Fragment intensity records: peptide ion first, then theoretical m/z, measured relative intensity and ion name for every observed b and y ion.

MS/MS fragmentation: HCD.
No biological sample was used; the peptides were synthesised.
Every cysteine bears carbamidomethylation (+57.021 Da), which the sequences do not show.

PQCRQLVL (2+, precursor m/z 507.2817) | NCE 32
-----
132.102 (Intensität 130) "y1"
226.119 (Intensität 190) "b2"
231.170 (Intensität 100) "y2"
271.629 (Intensität 20) "b4(2+)"
335.658 (Intensität 470) "b5(2+)"
392.200 (Intensität 999) "b6(2+)"
441.734 (Intensität 280) "b7(2+)"
542.250 (Intensität 40) "b4"
628.414 (Intensität 50) "y5"
670.309 (Intensität 180) "b5"
783.393 (Intensität 440) "b6"
788.445 (Intensität 440) "y6"
882.461 (Intensität 110) "b7"
916.503 (Intensität 360) "y7"
-----

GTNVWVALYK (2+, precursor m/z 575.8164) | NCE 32
-----
147.113 (Intensität 170) "y1"
159.076 (Intensität 150) "b2"
273.119 (Intensität 350) "b3"
310.176 (Intensität 370) "y2"
372.188 (Intensität 100) "b4"
390.226 (Intensität 10) "y6(2+)"
423.260 (Intensität 200) "y3"
494.297 (Intensität 430) "y4"
558.267 (Intensität 30) "b5"
593.366 (Intensität 460) "y5"
657.336 (Intensität 10) "b6"
779.445 (Intensität 999) "y6"
878.513 (Intensität 190) "y7"
992.556 (Intensität 130) "y8"
-----

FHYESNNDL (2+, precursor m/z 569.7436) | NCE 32
-----
132.102 (Intensität 350) "y1"
247.129 (Intensität 220) "y2"
285.135 (Intensität 999) "b2"
446.683 (Intensität 60) "b7(2+)"
448.198 (Intensität 639) "b3"
504.196 (Intensität 60) "b8(2+)"
577.241 (Intensität 450) "b4"
664.273 (Intensität 170) "b5"
778.315 (Intensität 240) "b6"
892.358 (Intensität 150) "b7"
1007.385 (Intensität 240) "b8"
-----

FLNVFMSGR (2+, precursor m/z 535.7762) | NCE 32
-----
175.119 (Intensität 30) "y1"
232.140 (Intensität 20) "y2"
261.160 (Intensität 250) "b2"
319.172 (Intensität 90) "y3"
375.203 (Intensität 290) "b3"
450.213 (Intensität 220) "y4"
474.271 (Intensität 40) "b4"
597.281 (Intensität 789) "y5"
696.350 (Intensität 290) "y6"
810.393 (Intensität 999) "y7"
923.477 (Intensität 80) "y8"
-----

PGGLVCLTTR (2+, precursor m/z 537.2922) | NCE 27
-----
155.081 (Intensität 218) "b2"
175.119 (Intensität 115) "y1"
212.103 (Intensität 282) "b3"
325.187 (Intensität 589) "b4"
377.214 (Intensität 154) "y3"
424.255 (Intensität 295) "b5"
490.298 (Intensität 141) "y4"
584.286 (Intensität 51) "b6"
650.329 (Intensität 909) "y5"
697.370 (Intensität 38) "b7"
749.397 (Intensität 999) "y6"
862.482 (Intensität 179) "y7"
919.503 (Intensität 461) "y8"
976.524 (Intensität 897) "y9"
-----

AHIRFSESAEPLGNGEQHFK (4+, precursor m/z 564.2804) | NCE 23
-----
209.103 (Intensität 20) "b2"
430.206 (Intensität 10) "y7(2+)"
458.717 (Intensität 20) "y8(2+)"
464.735 (Intensität 10) "b8(2+)"
500.254 (Intensität 20) "b9(2+)"
559.299 (Intensität 20) "y4"
563.786 (Intensität 50) "y10(2+)"
564.775 (Intensität 999) "b10(2+)"
613.302 (Intensität 40) "b11(2+)"
669.844 (Intensität 10) "b12(2+)"
682.673 (Intensität 40) "y18(3+)"
698.354 (Intensität 20) "b13(2+)"
745.363 (Intensität 20) "y6"
916.427 (Intensität 30) "y8"
1128.543 (Intensität 10) "b10"
-----

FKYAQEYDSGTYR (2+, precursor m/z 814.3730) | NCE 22
-----
276.171 (Intensität 639) "b2"
439.234 (Intensität 280) "b3"
496.251 (Intensität 100) "y4"
510.271 (Intensität 100) "b4"
583.283 (Intensität 529) "y5"
638.330 (Intensität 130) "b5"
676.791 (Intensität 100) "y11(2+)"
698.310 (Intensität 200) "y6"
740.839 (Intensität 250) "y12(2+)"
767.372 (Intensität 170) "b6"
861.374 (Intensität 310) "y7"
930.436 (Intensität 100) "b7"
990.416 (Intensität 350) "y8"
1045.463 (Intensität 380) "b8"
1118.475 (Intensität 460) "y9"
1189.516 (Intensität 549) "b10"
1352.575 (Intensität 999) "y11"
-----

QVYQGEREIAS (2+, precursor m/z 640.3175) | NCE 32
-----
106.050 (Intensität 70) "y1"
177.087 (Intensität 120) "y2"
228.134 (Intensität 230) "b2"
391.198 (Intensität 90) "b3"
495.736 (Intensität 50) "b8(2+)"
575.315 (Intensität 100) "y5"
587.796 (Intensität 40) "b10(2+)"
704.357 (Intensität 30) "y6"
761.379 (Intensität 559) "y7"
889.437 (Intensität 300) "y8"
990.464 (Intensität 70) "b8"
1052.501 (Intensität 999) "y9"
1151.569 (Intensität 60) "y10"
-----

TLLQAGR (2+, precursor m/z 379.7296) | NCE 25
-----
175.119 (Intensität 20) "y1"
215.139 (Intensität 310) "b2"
232.140 (Intensität 30) "y2"
272.664 (Intensität 80) "y5(2+)"
303.178 (Intensität 140) "y3"
328.223 (Intensität 20) "b3"
329.206 (Intensität 10) "y6(2+)"
431.236 (Intensität 330) "y4"
544.320 (Intensität 999) "y5"
657.404 (Intensität 40) "y6"
-----

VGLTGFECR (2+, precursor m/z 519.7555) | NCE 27
-----
157.097 (Intensität 110) "b2"
175.119 (Intensität 20) "y1"
270.181 (Intensität 160) "b3"
335.150 (Intensität 80) "y2"
371.229 (Intensität 100) "b4"
385.169 (Intensität 130) "y6(2+)"
428.250 (Intensität 20) "b5"
441.711 (Intensität 110) "y7(2+)"
464.192 (Intensität 130) "y3"
470.221 (Intensität 10) "y8(2+)"
611.261 (Intensität 190) "y4"
668.282 (Intensität 839) "y5"
769.330 (Intensität 999) "y6"
864.392 (Intensität 10) "b8"
882.414 (Intensität 120) "y7"
939.435 (Intensität 440) "y8"
-----